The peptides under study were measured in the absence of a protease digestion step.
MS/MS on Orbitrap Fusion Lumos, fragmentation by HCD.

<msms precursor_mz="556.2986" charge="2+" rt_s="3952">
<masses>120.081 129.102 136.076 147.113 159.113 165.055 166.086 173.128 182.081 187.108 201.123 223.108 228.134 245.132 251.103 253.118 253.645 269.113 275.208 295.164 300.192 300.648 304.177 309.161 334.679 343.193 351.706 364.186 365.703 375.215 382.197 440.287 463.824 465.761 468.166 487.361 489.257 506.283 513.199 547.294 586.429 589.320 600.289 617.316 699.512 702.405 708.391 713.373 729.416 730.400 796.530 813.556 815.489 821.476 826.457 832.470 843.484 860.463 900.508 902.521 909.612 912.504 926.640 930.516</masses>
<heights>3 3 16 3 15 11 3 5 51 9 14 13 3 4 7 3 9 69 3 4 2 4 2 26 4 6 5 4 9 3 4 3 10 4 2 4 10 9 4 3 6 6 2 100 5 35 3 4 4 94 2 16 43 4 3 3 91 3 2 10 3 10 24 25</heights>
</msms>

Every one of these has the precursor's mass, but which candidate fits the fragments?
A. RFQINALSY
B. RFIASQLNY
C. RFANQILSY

Option C. Matched b and y ions by option: 9 for A, 4 for B and 14 for C.

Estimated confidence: very high
Labelled peaks: 120.081 imm. F | 136.076 imm. Y | 173.128 int. LS-CO | 182.081 y1 | 201.123 int. LS | 245.132 b4++ | 251.103 y2-H2O | 269.113 y2 | 300.648 b5-NH3++ | 304.177 b2 | 309.161 b5++ | 364.186 y3-H2O | 365.703 b6++ | 375.215 b3 | 382.197 y3 | 465.761 b8++ | 489.257 b4 | 547.294 p-H2O++ | 589.320 a5 | 600.289 b5-NH3 | 617.316 b5 | 702.405 a6 | 713.373 b6-NH3 | 730.400 b6 | 815.489 a7 | 826.457 b7-NH3 | 843.484 b7 | 902.521 a8 | 912.504 b8-H2O | 930.516 b8
Further peaks fit a co-eluting peptide: SVLNLVIVKK, charge 2, m/z 556.87; its peaks: 147.113 y1 | 187.108 b2 | 275.208 y2 | 300.192 b3 | 487.361 y4 | 586.429 y5 | 699.512 y6 | 813.556 y7 | 926.640 y8